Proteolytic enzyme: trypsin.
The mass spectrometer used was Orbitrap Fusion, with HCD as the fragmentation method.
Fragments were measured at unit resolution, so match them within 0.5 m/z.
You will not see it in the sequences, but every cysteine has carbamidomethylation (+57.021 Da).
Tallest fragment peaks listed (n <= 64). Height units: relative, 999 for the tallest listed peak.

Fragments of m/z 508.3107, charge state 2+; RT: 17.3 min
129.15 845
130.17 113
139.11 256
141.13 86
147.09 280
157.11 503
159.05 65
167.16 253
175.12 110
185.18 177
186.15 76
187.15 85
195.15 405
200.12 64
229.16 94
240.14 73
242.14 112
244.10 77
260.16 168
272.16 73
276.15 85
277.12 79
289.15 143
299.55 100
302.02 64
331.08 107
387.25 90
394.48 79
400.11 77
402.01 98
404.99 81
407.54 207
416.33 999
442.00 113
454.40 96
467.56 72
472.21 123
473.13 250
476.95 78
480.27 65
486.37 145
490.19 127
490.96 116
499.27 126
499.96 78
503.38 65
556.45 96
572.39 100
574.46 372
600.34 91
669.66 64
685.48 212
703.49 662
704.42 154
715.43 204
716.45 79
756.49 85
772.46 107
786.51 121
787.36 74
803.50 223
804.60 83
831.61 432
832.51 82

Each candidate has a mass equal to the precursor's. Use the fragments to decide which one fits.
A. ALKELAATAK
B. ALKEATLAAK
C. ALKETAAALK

C
b and y ion matches: 9 for A, 12 for B and 14 for C.

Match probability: 99%
Annotation: y1 = 147.09, y2 = 260.16, y6 = 574.46, y7 = 703.49, y8 = 831.61, y8²⁺ = 416.33, b2 = 185.18, b7 = 685.48, b8 = 756.49, y1-H2O = 129.15, y6-H2O = 556.45, b2-H2O = 167.16, a2 = 157.11, parent-H2O²⁺ = 499.27, y7 isotope = 704.42, y8 isotope = 832.51